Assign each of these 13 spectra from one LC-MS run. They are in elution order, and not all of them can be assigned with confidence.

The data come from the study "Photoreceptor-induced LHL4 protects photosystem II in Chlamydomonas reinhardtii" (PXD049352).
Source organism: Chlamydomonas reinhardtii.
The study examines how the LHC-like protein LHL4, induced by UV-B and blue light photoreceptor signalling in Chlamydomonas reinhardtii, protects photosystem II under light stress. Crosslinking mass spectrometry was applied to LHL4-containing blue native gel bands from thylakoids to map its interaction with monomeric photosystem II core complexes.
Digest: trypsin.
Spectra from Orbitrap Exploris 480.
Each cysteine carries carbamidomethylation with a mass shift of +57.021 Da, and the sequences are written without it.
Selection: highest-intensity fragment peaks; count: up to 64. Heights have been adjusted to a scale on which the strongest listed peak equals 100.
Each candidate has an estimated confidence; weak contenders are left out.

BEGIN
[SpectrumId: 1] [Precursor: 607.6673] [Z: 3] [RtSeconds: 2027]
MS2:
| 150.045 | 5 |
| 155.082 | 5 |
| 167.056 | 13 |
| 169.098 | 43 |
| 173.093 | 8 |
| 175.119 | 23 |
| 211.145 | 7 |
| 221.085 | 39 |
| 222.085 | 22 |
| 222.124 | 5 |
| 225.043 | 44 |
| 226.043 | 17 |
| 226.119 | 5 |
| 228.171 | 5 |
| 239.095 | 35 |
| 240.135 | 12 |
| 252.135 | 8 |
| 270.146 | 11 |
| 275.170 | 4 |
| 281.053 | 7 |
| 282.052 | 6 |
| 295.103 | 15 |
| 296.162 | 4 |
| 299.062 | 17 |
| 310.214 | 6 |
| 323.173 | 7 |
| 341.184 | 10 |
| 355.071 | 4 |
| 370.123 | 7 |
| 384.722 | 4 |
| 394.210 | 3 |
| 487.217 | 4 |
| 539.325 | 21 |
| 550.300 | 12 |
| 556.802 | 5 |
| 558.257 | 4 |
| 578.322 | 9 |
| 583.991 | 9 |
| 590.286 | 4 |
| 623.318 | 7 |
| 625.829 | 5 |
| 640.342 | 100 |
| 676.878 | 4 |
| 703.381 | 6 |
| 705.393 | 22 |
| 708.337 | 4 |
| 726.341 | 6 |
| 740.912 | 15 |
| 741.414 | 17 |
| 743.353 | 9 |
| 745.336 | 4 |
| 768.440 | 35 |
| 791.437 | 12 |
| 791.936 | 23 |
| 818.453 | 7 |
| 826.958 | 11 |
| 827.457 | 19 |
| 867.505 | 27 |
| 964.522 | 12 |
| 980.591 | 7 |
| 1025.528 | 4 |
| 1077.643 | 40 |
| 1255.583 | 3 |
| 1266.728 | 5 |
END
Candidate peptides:
1) APATAGSSTPIVKPKEE[Dehydrated]R, 45%
2) APATAGSSTPIVKPKE[Dehydrated]ER, 45%
3) other, 10%
These differ only in where the modification sits.
Observed mass: 1819.980 Da
Ion assignments (best match):
155.082,internal-AT-H2O
169.098,b2
173.093,internal-AT
175.119,y1
211.145,internal-PI
222.124,b3-H2O
228.171,internal-VK
240.135,b3
252.135,internal-PAT-H2O
270.146,internal-PAT
310.214,internal-PIV
323.173,b4-H2O
341.184,b4
384.722,y6^2
394.210,b5-H2O
539.325,y9^2
583.991,y17^3
623.318,y5-NH3
640.342,y5
676.878,y12^2
705.393,y13^2
726.341,b9-H2O
740.912,y14^2
741.414,y14^2 M+1
768.440,y6
791.437,y15^2
826.958,y16^2
827.457,y16^2 M+1
867.505,y7
980.591,y8
1077.643,y9

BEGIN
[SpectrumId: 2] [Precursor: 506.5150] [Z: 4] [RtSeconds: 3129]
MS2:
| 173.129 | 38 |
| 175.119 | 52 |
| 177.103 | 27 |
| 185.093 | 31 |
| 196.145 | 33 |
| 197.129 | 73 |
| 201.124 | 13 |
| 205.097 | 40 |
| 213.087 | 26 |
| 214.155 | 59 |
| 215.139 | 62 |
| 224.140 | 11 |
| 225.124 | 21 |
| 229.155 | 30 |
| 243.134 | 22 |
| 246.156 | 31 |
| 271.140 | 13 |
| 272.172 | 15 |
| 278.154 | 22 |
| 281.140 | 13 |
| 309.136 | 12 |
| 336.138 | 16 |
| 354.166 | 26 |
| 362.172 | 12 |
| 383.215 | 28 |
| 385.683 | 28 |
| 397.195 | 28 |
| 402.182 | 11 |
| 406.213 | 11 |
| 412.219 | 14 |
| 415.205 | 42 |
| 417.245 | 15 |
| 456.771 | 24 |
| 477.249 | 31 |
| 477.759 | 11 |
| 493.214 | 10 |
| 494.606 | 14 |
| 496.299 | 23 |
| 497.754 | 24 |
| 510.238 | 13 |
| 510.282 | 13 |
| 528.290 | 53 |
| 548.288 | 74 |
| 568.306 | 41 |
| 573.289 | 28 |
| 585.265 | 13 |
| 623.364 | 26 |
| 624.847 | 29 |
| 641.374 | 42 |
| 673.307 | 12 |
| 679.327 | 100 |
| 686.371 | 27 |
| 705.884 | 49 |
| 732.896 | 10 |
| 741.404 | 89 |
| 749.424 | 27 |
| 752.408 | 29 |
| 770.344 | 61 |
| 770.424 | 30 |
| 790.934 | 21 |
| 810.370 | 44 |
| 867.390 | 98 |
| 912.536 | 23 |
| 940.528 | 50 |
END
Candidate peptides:
1) DPETVAKYRE[Dehydrated]NELLHAR, 40%
2) DPETVAKYRENE[Dehydrated]LLHAR, 40%
3) other, 20%
These differ only in where the modification sits.
Observed mass: 2022.031 Da
Ion assignments (best match):
175.119,y1
185.093,a2
213.087,b2
246.156,y2
383.215,y3
477.759,y16^4
494.606,y12^3
496.299,y4
705.884,y11^2
732.896,y12-NH3^2
741.404,y12^2
790.934,y13^2

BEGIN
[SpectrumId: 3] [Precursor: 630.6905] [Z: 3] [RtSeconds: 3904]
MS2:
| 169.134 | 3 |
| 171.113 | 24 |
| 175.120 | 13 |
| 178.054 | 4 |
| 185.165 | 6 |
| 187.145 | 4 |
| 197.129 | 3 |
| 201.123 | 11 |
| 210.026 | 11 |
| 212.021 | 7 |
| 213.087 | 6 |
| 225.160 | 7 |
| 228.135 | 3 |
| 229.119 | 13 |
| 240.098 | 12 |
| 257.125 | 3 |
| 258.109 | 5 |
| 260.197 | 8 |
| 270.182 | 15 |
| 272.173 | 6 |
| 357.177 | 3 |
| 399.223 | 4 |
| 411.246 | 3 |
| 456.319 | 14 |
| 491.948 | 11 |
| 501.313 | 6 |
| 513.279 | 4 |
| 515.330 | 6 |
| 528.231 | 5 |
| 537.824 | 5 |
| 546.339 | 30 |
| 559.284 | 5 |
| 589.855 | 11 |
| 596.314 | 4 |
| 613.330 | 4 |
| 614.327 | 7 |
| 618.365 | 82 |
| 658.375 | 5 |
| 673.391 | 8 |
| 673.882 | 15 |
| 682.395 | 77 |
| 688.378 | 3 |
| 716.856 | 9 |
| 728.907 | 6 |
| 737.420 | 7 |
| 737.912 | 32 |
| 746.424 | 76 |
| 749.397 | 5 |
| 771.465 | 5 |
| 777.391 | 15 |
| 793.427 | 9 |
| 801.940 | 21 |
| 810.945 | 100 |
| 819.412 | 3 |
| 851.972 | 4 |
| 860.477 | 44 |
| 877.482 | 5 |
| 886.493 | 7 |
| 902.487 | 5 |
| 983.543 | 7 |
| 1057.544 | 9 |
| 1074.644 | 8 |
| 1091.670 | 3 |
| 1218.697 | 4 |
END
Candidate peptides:
1) GLVEQQGSPTE[Dehydrated]IIKRPR, 60%
2) GLVEQQGSPT[Dehydrated]EIIKRPR, 20%
3) other, 20%
These differ only in where the modification sits.
Observed mass: 1889.050 Da
Ion assignments (best match):
171.113,b2
175.120,y1
201.123,internal-VE-CO
213.087,internal-TE[Dehydrated]
229.119,internal-VE
240.098,internal-EQ-H2O
257.125,internal-QQ
258.109,internal-EQ
270.182,b3
272.173,y2
357.177,internal-VEQ
399.223,b4
411.246,y3-NH3
537.824,y9-NH3^2
546.339,y9^2
589.855,y10^2
618.365,y11^2
673.391,y12-H2O^2
673.882,y12-NH3^2
682.395,y12^2
737.420,y13-H2O^2
737.912,y13-NH3^2
746.424,y13^2
801.940,y14-H2O^2
810.945,y14^2
851.972,y15-NH3^2
860.477,y15^2
1074.644,y9-NH3
1091.670,y9
1218.697,y11-NH3

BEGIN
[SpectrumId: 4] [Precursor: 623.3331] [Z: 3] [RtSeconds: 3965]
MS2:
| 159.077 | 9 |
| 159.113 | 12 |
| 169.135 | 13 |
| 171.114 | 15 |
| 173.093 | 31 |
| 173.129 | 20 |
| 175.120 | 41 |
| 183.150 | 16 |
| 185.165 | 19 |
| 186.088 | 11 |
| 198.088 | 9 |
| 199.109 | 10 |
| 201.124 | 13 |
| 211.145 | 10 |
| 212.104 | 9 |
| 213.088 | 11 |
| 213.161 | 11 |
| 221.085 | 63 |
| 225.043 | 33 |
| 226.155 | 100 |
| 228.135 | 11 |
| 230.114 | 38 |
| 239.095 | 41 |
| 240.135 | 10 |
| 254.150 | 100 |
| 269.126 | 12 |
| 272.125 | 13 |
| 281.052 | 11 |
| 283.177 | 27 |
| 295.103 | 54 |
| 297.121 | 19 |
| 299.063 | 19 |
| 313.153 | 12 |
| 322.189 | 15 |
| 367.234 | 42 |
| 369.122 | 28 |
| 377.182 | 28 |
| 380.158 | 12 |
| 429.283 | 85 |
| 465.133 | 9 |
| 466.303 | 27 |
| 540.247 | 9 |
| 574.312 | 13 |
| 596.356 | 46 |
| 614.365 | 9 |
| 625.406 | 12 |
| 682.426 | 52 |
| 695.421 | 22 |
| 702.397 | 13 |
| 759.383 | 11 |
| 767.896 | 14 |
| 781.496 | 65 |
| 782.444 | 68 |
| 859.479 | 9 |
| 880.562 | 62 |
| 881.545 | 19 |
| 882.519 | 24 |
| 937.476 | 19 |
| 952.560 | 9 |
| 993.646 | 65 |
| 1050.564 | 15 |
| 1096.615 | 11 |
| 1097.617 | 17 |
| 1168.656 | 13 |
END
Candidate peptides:
1) TAGTVGDVAGSAVSVAT[Dehydrated]PVAR, 35%
2) other, 65%
Observed mass: 1866.977 Da
Ion assignments:
173.093,b2
175.120,y1
212.104,b3-H2O
228.135,internal-VAG
230.114,b3
254.150,internal-VAT[Dehydrated]
272.125,internal-VGD
313.153,b4-H2O
596.356,y6
695.421,y7
952.560,y10
1096.615,y12

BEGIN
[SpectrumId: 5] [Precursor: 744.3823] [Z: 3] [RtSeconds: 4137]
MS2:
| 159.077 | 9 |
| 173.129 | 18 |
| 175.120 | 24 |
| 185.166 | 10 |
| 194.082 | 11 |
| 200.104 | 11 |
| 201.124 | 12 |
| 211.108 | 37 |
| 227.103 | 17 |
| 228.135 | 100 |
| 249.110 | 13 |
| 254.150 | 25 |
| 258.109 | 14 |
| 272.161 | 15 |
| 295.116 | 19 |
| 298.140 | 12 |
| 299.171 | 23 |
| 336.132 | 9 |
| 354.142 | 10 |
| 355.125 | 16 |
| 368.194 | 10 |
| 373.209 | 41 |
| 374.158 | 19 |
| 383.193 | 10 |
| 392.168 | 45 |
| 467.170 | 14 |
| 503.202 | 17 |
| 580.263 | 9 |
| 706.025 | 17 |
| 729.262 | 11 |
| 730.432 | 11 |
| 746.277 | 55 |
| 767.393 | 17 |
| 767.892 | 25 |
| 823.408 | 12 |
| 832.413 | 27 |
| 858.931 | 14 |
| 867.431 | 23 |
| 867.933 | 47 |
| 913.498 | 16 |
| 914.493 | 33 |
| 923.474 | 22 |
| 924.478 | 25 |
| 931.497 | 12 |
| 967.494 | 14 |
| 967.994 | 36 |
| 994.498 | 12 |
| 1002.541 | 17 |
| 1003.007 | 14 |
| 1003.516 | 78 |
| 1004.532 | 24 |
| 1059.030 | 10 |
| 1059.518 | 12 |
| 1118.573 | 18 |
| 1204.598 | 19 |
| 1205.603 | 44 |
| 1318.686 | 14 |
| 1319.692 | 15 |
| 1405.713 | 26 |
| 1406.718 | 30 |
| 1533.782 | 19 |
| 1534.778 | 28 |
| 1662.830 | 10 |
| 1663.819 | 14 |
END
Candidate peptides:
1) VQASLAEGASLSDAW[Oxidation]SRIPEK, 35%
2) other, 65%
Observed mass: 2230.125 Da
Ion assignments:
211.108,b2-NH3
228.135,b2
254.150,internal-ASL-H2O
258.109,internal-AEG
272.161,internal-ASL
299.171,b3
368.194,b4-H2O
373.209,y3
913.498,y7-H2O
923.474,y17^2
931.497,y7
1002.541,y8
1204.598,y10

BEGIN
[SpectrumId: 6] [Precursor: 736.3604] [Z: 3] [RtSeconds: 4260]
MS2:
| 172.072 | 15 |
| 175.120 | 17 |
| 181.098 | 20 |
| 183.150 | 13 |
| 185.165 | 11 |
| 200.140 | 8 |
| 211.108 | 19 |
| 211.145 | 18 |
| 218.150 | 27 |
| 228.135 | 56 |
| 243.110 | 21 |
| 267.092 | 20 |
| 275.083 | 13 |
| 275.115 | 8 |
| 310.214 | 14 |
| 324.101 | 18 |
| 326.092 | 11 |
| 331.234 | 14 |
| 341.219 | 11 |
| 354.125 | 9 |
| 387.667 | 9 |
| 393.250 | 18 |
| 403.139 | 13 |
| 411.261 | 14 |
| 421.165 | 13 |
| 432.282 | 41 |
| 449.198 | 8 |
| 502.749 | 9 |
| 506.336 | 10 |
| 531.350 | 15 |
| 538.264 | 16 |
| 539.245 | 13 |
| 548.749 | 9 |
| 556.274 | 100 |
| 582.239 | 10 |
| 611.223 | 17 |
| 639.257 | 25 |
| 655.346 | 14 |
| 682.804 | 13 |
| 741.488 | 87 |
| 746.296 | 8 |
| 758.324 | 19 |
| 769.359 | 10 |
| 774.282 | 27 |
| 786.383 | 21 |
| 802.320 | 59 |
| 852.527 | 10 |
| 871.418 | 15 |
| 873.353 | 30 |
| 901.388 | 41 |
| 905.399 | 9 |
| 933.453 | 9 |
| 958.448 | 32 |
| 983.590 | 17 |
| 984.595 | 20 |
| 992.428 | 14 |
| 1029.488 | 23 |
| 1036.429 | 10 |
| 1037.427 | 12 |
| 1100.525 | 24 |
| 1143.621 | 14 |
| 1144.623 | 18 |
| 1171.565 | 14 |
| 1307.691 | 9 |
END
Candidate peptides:
1) M[Oxidation]HSIN[Ammonia-loss]GYVYCNQPLVTIAK, 70%
2) other, 30%
Observed mass: 2206.059 Da
Ion assignments:
200.140,y2-H2O
218.150,y2
243.110,b4^2
267.092,b2-H2O
310.214,internal-PLV
331.234,y3
354.125,b3-H2O
403.139,internal-CNQ
411.261,internal-PLVT
432.282,y4
531.350,y5
582.239,b5
639.257,b6
741.488,y7
802.320,b7
852.527,y8-NH3
901.388,b8
983.590,y9
984.595,y9 M+1
1143.621,y10
1144.623,y10 M+1

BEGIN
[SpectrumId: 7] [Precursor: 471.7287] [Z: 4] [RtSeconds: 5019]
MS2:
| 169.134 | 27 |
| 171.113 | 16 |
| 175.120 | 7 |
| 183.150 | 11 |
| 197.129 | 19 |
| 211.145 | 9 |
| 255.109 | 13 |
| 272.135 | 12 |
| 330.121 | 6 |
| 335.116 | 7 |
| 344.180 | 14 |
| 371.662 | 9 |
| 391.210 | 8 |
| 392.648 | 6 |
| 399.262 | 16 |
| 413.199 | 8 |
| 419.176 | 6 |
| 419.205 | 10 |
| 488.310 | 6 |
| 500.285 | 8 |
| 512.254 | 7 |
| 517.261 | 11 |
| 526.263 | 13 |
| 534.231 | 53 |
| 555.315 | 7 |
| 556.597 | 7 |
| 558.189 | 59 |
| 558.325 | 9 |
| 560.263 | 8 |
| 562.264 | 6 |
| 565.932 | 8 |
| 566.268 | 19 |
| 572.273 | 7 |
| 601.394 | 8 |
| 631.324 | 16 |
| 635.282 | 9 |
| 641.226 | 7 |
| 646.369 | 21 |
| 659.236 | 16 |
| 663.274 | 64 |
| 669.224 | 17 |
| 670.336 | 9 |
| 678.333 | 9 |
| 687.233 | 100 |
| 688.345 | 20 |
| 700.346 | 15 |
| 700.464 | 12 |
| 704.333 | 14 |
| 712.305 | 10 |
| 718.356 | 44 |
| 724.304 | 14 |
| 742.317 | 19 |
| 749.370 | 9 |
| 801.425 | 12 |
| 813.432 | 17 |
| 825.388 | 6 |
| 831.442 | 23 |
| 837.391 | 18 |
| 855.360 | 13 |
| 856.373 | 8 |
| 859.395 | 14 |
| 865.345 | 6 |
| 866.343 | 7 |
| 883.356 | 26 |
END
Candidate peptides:
1) GIDRFDEPVLSMRPLD with an aluminium ion in place of three protons (+23.958 Da); the site is not settled, 40%
2) other, 60%
Observed mass: 1882.886 Da
Ion assignments:
171.113,b2
344.180,y3
500.285,y4
631.324,y5
700.346,y6-H2O
704.333,b6
718.356,y6
813.432,y7-H2O
831.442,y7

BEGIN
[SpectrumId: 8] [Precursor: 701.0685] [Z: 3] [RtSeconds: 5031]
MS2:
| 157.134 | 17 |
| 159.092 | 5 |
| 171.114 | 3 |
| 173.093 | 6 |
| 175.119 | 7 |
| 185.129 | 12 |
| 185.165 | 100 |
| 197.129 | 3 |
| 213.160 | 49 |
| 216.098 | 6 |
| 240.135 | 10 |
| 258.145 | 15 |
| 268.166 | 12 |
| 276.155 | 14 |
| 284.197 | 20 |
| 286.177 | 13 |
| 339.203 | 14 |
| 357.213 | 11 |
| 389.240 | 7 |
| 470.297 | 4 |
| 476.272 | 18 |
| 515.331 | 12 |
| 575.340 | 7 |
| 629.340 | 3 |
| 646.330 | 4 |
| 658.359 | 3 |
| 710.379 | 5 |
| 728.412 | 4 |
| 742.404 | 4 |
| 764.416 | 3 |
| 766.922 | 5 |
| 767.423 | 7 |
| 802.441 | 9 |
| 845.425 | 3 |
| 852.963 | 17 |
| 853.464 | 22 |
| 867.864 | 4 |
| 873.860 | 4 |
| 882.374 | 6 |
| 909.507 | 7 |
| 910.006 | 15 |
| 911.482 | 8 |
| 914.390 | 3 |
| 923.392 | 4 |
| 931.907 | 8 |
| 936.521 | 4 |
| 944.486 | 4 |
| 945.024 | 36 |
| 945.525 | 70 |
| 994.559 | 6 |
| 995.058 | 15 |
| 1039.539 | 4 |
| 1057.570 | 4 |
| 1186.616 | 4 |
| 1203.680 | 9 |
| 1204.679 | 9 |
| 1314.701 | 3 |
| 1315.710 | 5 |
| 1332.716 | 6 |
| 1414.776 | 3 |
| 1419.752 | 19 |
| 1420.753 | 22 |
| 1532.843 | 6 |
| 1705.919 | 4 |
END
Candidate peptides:
1) IVAITALSEKKGGFE[Dehydrated]VSIEK, 80%
2) other, 20%
Observed mass: 2100.184 Da
Ion assignments:
157.134,internal-AI-CO
171.114,internal-VA
173.093,internal-TA
185.129,internal-AI
185.165,a2
213.160,b2
258.145,y2-H2O
268.166,internal-AIT-H2O
276.155,y2
284.197,b3
286.177,internal-AIT
357.213,internal-AITA
389.240,y3
476.272,y4
575.340,y5
710.379,y13^2
766.922,y14^2
767.423,y14^2 M+1
802.441,y15^2
852.963,y16^2
853.464,y16^2 M+1
909.507,y17^2
945.024,y18^2
945.525,y18^2 M+1
994.559,y19^2
1057.570,y10-H2O
1203.680,y11
1204.679,y11 M+1
1314.701,y12-H2O
1315.710,y12-H2O M+1
1332.716,y12
1419.752,y13
1420.753,y13 M+1
1532.843,y14

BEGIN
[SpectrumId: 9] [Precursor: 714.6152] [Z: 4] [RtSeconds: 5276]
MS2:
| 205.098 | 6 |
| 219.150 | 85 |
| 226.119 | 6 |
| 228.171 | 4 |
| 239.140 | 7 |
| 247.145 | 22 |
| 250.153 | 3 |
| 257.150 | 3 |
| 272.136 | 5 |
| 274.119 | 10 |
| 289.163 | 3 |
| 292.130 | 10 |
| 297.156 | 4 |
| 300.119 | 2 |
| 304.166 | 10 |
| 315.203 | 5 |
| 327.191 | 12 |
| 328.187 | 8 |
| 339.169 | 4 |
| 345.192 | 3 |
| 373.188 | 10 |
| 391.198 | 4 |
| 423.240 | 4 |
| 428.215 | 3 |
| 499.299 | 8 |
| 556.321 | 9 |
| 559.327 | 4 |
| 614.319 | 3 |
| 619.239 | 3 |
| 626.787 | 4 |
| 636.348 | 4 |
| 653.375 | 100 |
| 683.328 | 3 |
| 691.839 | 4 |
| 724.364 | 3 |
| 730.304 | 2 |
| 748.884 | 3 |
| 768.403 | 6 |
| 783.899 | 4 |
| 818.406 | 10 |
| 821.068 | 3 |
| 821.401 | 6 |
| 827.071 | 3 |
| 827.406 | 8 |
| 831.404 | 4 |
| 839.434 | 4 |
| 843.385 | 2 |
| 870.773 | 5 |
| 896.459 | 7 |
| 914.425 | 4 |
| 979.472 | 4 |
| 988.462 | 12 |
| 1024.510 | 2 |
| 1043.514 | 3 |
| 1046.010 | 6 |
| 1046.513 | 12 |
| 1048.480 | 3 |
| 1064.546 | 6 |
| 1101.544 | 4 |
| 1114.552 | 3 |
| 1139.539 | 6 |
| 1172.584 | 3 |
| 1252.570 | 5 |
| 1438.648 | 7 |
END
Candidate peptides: no reliable match
Observed mass: 2854.432 Da

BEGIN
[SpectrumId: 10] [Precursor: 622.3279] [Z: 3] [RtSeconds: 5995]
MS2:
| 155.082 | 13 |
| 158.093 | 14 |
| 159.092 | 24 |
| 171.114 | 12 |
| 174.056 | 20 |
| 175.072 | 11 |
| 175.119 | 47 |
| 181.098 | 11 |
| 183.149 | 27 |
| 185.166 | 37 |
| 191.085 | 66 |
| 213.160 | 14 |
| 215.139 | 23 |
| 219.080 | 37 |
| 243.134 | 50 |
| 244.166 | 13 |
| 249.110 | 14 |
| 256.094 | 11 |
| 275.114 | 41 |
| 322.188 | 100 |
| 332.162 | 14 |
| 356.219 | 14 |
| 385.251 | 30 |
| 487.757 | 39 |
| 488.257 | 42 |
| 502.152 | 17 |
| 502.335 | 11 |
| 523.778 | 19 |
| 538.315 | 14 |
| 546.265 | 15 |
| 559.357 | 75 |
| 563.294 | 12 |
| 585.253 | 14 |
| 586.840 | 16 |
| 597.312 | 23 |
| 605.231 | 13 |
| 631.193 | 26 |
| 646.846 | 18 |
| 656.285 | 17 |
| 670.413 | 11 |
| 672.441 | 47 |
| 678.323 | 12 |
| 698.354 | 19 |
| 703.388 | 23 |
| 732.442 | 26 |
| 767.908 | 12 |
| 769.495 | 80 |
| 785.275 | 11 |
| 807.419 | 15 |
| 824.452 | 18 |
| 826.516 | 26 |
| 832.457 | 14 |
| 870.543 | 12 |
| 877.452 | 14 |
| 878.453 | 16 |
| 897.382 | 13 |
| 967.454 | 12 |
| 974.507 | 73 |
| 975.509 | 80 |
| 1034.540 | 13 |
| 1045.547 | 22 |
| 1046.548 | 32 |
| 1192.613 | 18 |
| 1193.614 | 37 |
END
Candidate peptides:
1) SMLELVFAPAKDW[Dioxidation]IGR, 85%
2) other, 15%
Bond coverage: 9 of 15
Observed mass: 1863.962 Da
Ion assignments:
158.093,y1-NH3
159.092,Imm-W
175.119,y1
191.085,a2
219.080,b2
332.162,b3
356.219,internal-LEL
487.757,y8^2
488.257,y8^2 M+1
546.265,y4-NH3
563.294,y4
678.323,y5
877.452,y7
878.453,y7 M+1
974.507,y8
975.509,y8 M+1
1045.547,y9
1192.613,y10

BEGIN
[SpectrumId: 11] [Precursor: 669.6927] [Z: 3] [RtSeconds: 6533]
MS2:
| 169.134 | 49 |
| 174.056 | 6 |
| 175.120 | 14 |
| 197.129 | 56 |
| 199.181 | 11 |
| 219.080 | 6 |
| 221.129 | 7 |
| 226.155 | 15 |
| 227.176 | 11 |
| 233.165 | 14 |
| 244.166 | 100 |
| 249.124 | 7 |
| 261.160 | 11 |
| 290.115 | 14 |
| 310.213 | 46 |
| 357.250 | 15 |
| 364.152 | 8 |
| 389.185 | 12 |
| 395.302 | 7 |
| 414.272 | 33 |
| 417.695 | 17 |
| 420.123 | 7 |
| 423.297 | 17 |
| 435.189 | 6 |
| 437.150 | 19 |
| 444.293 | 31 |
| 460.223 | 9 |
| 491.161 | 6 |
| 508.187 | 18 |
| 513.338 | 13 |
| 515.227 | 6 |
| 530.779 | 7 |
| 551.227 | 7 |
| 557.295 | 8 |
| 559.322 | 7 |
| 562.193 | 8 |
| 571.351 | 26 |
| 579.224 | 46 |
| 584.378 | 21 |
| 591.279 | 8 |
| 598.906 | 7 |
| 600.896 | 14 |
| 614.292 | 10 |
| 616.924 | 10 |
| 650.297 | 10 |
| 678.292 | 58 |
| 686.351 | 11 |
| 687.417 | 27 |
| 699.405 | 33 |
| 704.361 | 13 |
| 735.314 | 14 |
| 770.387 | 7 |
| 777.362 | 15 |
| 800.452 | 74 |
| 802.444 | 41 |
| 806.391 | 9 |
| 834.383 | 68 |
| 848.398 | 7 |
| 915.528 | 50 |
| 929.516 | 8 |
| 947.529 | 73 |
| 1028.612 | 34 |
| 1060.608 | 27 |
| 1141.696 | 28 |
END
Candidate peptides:
1) W[Dioxidation]AM[Oxidation]AAVVGILFTDAVGLPK, 90%
Bond coverage: 16 of 18
Observed mass: 2006.056 Da
Ion assignments:
199.181,internal-IL-CO
219.080,internal-AM[Oxidation]
221.129,internal-FT-CO
226.155,y2-H2O
227.176,internal-IL
233.165,internal-LF-CO
244.166,y2
249.124,internal-FT
261.160,internal-LF
290.115,b2
357.250,y3
364.152,internal-FTD
389.185,internal-M[Oxidation]AAV
414.272,y4
435.189,internal-FTDA
437.150,b3
508.187,b4
513.338,y5
515.227,b5-CH4SO
551.227,a5
579.224,b5
584.378,y6
614.292,b6-CH4SO
650.297,a6
678.292,b6
699.405,y7
770.387,b8-CH4SO
777.362,b7
800.452,y8
806.391,a8
834.383,b8
929.516,y9-H2O
947.529,y9
1060.608,y10

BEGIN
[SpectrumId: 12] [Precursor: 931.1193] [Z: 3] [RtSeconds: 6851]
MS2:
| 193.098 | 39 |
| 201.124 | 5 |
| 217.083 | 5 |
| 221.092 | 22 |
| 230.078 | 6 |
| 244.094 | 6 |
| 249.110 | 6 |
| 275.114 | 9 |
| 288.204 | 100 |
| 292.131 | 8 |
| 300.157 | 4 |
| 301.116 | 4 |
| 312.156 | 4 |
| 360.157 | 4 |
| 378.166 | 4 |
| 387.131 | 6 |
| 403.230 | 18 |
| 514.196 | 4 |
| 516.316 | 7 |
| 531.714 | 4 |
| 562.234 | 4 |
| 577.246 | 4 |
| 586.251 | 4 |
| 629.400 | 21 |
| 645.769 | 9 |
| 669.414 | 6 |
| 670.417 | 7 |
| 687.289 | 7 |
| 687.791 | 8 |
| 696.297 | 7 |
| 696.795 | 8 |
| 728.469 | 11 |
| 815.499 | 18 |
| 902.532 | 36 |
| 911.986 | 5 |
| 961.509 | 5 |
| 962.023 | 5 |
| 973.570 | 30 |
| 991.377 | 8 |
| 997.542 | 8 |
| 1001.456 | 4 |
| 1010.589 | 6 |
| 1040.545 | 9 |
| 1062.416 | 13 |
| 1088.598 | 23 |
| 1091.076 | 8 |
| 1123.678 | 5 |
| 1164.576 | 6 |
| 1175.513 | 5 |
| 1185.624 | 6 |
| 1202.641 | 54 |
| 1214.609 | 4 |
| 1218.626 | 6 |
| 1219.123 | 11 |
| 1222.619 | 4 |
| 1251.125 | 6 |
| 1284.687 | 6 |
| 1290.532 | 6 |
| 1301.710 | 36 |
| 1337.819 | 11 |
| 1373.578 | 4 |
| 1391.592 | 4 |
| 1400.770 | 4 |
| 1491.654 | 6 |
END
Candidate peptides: none found
Observed mass: 2790.336 Da

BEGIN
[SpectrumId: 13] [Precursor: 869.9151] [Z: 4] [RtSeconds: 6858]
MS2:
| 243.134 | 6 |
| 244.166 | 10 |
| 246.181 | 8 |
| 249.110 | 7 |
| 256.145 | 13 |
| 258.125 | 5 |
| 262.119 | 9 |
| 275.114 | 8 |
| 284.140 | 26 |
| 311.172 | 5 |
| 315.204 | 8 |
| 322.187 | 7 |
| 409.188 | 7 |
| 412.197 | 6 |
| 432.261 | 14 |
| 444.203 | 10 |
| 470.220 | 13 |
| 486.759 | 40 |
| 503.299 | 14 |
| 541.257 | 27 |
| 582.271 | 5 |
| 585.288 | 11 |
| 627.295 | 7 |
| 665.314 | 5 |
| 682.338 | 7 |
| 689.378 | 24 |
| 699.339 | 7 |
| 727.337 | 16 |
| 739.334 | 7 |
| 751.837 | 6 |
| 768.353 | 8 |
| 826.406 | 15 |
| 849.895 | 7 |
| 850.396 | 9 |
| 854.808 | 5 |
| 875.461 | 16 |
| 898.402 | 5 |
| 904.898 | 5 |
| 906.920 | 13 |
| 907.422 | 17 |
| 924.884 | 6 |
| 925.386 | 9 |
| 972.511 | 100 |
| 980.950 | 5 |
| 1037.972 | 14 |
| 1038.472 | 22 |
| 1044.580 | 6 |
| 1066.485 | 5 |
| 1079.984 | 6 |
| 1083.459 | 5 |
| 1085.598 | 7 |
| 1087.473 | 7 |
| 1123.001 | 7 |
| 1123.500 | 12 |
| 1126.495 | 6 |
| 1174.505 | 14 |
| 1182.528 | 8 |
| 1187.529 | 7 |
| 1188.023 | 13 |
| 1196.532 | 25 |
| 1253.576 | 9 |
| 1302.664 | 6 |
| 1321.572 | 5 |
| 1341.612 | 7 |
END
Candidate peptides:
1) LLEDNPIPSINEEPVNFDTSEIPWWAWVK, carrying a calcium ion in place of two protons (+37.947 Da) at an undetermined site, 40%
2) other, 60%
Observed mass: 3475.631 Da
Ion assignments:
246.181,y2
311.172,internal-PVN
432.261,y3
444.203,internal-WWA
470.220,internal-PWW
486.759,y7^2
503.299,y4
541.257,internal-PWWA
585.288,b5
665.314,b6-NH3
682.338,b6
689.378,y5
727.337,internal-PWWAW
826.406,internal-PWWAWV
875.461,y6
972.511,y7
1085.598,y8
1341.612,y22^2